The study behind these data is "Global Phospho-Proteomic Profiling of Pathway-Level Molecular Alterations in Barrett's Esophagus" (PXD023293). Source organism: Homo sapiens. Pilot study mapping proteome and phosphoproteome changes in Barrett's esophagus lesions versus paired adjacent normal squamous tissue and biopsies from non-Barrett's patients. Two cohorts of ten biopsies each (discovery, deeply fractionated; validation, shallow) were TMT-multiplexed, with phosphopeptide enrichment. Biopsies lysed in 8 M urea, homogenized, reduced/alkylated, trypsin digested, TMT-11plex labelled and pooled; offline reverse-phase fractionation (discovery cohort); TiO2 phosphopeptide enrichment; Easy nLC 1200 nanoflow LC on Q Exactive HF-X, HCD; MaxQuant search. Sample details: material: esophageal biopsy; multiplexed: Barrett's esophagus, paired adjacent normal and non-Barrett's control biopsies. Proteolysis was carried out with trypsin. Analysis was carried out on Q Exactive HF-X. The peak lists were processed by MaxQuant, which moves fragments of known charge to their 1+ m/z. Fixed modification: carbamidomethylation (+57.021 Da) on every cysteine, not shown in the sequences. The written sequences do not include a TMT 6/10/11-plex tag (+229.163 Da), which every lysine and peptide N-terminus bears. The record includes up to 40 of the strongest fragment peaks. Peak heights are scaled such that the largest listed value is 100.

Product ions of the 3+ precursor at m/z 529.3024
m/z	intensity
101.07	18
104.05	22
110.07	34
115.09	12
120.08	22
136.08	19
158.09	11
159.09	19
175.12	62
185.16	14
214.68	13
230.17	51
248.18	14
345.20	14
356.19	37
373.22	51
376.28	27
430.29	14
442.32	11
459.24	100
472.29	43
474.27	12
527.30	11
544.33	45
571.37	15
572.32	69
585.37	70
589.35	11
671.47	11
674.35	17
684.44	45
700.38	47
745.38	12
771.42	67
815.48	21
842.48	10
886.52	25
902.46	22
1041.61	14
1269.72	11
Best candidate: DNIQAMVIVPTR 99%
Chemical formula: C66[13C]4H121N18[15N]O20S
Theoretical neutral mass: 1584.8861 Da
Error: -0.4 ppm
Bonds covered: 10 of 11
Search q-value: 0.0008
Source protein: Probable ATP-dependent RNA helicase DDX6 (DDX6, P26196)
Protein positions: 163-174
Taxon: Homo sapiens
Residues the ladder does not order: P10-T11
Assignments: 175.12 (y1), 373.22 (y3), 472.29 (y4), 585.37 (y5), 684.44 (y6), 815.48 (y7), 886.52 (y8), 345.20 (b1), 459.24 (b2), 572.32 (b3), 700.38 (b4), 771.42 (b5), 902.46 (b6), 158.09 (y1-NH3), 356.19 (y3-NH3), 544.33 (a3), 101.07 (immonium Q), 104.05 (immonium M), 230.17 (intact tag)